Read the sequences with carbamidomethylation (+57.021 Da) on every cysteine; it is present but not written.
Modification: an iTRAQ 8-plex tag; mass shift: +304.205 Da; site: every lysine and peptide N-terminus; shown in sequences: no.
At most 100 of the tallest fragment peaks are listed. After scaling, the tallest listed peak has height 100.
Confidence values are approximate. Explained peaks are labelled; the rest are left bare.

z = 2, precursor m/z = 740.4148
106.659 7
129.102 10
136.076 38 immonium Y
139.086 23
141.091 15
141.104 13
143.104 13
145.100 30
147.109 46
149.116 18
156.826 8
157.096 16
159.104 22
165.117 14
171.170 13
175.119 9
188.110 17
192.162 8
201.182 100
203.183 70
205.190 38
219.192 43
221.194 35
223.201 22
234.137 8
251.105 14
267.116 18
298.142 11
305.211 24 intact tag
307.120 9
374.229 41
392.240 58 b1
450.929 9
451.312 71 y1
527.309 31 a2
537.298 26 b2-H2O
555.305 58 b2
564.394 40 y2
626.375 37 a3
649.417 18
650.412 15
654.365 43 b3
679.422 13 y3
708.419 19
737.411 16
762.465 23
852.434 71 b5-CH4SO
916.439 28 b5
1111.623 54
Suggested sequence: SYVM[+15.9949]DIK - confident
PTMs: oxidation on M4; Precursor mass error: -7.7 ppm; Bond coverage: 6 of 6; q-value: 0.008; Neutral mass: 1478.815 Da

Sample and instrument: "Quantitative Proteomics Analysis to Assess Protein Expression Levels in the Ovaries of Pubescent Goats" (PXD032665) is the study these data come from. Organism of origin: Capra hircus. Sample details: strain: Anhui white goat; material: ovary; itraq mix: prepubertal and pubertal ovaries. Proteins were digested with trypsin. The instrument used was Q Exactive HF.